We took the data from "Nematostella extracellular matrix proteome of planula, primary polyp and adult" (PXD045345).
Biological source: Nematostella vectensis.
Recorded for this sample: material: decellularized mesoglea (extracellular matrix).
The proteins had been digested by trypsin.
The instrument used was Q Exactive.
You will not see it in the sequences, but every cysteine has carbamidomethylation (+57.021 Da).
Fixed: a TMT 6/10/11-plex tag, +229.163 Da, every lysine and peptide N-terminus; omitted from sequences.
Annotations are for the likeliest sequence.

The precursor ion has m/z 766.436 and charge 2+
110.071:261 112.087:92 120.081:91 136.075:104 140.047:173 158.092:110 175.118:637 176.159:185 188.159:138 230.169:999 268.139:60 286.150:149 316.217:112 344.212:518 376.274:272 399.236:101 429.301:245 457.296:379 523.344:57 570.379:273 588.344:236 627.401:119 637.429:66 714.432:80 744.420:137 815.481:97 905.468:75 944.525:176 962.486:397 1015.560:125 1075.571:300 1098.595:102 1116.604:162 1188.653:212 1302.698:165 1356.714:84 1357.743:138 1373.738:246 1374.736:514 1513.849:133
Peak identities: 112.087: Imm-R-NH3, 158.092: y1-NH3, 175.118: y1, 230.169: intact tag, 286.150: y2-NH3, 316.217: a1, 344.212: b1, 399.236: y3-NH3, 429.301: a2, 457.296: b2, 570.379: b3, 588.344: y5, 627.401: b4, 714.432: b5, 815.481: b6, 905.468: y8, 944.525: b7, 962.486: y9, 1015.560: b8, 1075.571: y10, 1098.595: b9-H2O, 1116.604: b9, 1188.653: y11, 1357.743: b11
Likeliest peptide: NLLGSTEATLQR
Assignment confidence: 99%
Other contenders: none close
Chemical formula: C62[13C]4H115N18[15N]O22
Monoisotopic mass: 1530.8569 Da
Intensity explained: 68%
From protein: Uncharacterized protein (NEMVEDRAFT_v1g239775, A7RPG7)
Position in protein: 166-177
Neutral mass: 1530.857 Da
Order not shown by the fragments: L10-Q11